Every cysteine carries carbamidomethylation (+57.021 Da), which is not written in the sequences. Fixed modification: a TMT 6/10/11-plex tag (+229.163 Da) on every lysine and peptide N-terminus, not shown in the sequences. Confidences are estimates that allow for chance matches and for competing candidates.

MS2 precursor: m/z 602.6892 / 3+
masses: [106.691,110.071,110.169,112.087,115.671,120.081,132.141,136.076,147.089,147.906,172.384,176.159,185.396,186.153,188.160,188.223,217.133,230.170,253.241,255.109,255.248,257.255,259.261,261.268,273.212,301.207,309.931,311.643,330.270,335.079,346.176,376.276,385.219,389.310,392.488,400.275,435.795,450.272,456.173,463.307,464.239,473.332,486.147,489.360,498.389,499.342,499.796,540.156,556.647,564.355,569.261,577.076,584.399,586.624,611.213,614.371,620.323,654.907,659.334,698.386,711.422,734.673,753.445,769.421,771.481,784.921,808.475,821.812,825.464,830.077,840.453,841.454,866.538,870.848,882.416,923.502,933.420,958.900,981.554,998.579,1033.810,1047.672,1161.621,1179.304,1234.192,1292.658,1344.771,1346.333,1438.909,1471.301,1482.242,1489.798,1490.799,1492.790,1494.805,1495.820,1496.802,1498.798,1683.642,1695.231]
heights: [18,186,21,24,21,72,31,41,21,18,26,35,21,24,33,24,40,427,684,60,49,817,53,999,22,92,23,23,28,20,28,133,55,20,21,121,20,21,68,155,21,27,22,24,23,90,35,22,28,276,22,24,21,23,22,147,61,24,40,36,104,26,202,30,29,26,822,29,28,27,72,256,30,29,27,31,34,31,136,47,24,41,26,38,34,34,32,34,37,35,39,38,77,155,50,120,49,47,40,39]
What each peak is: 112.09 (imm R-NH3); 120.08 (imm F); 230.17 (whole tag); 273.21 (a1); 301.21 (b1); 346.18 (internal PFT); 376.28 (y1); 385.22 (internal DRI); 400.28 (b2); 463.31 (y2); 499.34 (b3); 499.80 (b7 2+); 564.36 (y3); 614.37 (b4); 711.42 (y4); 753.45 (b5-NH3); 808.48 (y5); 923.50 (y6); 981.55 (b7-NH3); 998.58 (b7)
Leading candidate: AVVDRIDPFTSK
How sure: confident
Monoisotopic mass: 1805.0453 Da; Error: +0.3 ppm; Share of listed intensity explained: 35%; Protein match: Serine/threonine-protein phosphatase 2A regulatory subunit B (MGAL_10B047844, A0A8B6FBA1); Location: 5-16; Taxon: Mytilus galloprovincialis; Residues whose order the peaks leave open: R5-I6

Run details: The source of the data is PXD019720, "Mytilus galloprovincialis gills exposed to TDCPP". Source species: Mytilus galloprovincialis. Proteolysis: trypsin. The spectra were recorded on LTQ Orbitrap Elite.